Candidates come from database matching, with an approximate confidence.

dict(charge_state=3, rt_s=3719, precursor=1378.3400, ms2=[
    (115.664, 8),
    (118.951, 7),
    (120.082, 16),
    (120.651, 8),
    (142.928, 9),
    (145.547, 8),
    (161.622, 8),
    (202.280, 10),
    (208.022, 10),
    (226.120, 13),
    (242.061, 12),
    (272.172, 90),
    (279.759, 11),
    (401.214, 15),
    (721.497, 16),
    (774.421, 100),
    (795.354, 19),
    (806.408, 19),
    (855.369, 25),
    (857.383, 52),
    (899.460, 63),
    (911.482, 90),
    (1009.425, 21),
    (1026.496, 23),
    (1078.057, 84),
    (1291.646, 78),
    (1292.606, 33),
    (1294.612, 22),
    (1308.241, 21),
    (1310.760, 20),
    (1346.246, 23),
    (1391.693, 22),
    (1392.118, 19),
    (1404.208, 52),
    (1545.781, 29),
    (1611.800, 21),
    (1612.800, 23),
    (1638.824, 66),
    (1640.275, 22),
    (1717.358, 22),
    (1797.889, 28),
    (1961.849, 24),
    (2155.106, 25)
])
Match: MEPAGSQGVWGLDDFQFLPFIWGSSQLIDHPYLEPR
Posterior probability: 0.90
Alternative assignments: none close
Modifications: none | Elemental formula: C193H274N46O54S | Share of listed intensity explained: 67% | Cleavages seen: 11 of 35 | Protein match: Serine/threonine-protein phosphatase 2A activator (PTPA, Q15257) | Location: 236-271 | Taxon: Homo sapiens | Precursor neutral mass: 4131.998 Da | Stretches of unproven order: M1-E2, P3-V9, G11-L18, P19-I21, G23-I28, P31-L33, P35-R36
Marked peaks: F immonium = 120.082 | internal PAG = 226.120 | y2 = 272.172 | y3 = 401.214 | y6 = 774.421 | y14^2 = 806.408 | b9 = 857.383 | y15^2 = 899.460 | y7 = 911.482 | y8 = 1026.496 | y18^2 = 1078.057 | y34^3 = 1291.646 | y26^2 = 1545.781 | y14 = 1611.800 | y14 13C = 1612.800 | y27^2 = 1638.824 | y15 = 1797.889 | b18-NH3 = 1961.849 | y18 = 2155.106

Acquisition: The sample material stems from Homo sapiens. Digestion was done with trypsin. Fragmented by HCD.